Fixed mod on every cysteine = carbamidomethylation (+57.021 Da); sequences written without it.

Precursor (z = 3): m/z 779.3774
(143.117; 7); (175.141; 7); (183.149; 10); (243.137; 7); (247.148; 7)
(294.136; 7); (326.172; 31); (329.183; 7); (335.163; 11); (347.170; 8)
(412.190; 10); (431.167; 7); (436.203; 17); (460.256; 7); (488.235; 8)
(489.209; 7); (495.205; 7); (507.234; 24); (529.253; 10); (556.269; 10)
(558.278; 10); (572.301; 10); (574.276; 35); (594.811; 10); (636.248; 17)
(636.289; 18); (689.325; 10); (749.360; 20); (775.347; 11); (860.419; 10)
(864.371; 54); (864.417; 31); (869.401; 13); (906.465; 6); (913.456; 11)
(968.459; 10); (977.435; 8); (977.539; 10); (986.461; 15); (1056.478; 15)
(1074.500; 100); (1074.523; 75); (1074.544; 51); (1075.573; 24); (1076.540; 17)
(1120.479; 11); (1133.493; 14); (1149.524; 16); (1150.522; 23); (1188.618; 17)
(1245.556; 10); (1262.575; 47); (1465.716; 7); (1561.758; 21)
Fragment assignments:
int LE	243.137
int PID	326.172
int SAAV	329.183
y3	436.203
y4-H2O	489.209
y4	507.234
y9-NH3 2+	529.253
b7-H2O	556.269
b7	574.276
y5	636.289
y6	749.360
b9	775.347
y7	864.371
b12-H2O	968.459
y8	977.435
b12	986.461
y9-H2O	1056.478
y9	1074.523
b13	1149.524
b14-NH3	1245.556
b14	1262.575
y14	1561.758
Proposed peptide: SASSAAVNSPGGYLPIDLEATCR
Estimated confidence: 99%
Calculated mass: 2335.1114 Da | Error: -0.5 ppm | Intensity explained: 48% | Bonds covered: 11 of 22 | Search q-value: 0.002 | Observed mass: 2335.110 Da | Residues the ladder does not order: S1-V7, N8-S9, P10-G12, T21-R23

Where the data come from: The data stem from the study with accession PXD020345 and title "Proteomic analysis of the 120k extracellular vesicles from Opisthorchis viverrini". organism=Opisthorchis viverrini. The study characterises the proteome of purified 120k extracellular vesicles secreted by adult Opisthorchis viverrini liver flukes. The vesicles were split by sequential extraction into surface peptides released by trypsin shaving, intravesicular cargo proteins and membrane proteins. Cargo and membrane proteins were each run on a gel and cut into five slices. Conditions of this sample: material: 120k extracellular vesicles from adult worm excretory/secretory products; medium: RPMI 1640 with 1% glucose; extract: intravesicular cargo proteins (sonication release); fraction: gel slice 2. Peptides were produced with trypsin as the protease. Which instrument? TripleTOF 6600.